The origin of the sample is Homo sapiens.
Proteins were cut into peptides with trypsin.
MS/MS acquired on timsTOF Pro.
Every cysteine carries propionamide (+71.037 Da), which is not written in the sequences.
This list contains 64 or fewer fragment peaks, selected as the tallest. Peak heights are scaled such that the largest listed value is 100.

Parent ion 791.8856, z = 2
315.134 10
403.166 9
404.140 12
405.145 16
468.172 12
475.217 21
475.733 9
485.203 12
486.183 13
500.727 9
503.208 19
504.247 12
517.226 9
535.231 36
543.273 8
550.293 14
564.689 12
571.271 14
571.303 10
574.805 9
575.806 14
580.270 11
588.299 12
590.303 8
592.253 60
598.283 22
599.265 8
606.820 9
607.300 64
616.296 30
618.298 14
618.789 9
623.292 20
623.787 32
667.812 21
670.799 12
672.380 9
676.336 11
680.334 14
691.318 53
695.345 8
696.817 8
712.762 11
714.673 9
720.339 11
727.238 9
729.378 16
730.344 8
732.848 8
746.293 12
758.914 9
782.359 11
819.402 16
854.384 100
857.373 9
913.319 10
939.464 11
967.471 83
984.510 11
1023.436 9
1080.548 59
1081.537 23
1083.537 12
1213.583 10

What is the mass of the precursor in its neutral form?
The expression (m/z − 1.00728) × 2 evaluates to 1581.757 Da.

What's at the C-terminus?
Arginine [R].

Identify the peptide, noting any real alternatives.
SNSDVIIYVGCGER
Conf.: 0.99
Not ruled out: none in contention

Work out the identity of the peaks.
y4 at 535.231; y5 at 592.253; y6 at 691.318; y7 at 854.384; y8 at 967.471; y9 at 1080.548; y10++ at 590.303; b4 at 404.140; b5 at 503.208; b6 at 616.296; b7 at 729.378; y4-H2O at 517.226; y8-NH3++ at 475.733; b5-H2O at 485.203; b5-NH3 at 486.183; b6-H2O at 598.283; b6-NH3 at 599.265; a5 at 475.217; a6 at 588.299

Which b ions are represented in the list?
b4, b5, b6 and b7.

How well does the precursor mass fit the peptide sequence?
Error +6.9 ppm vs. calculated m/z 791.8801.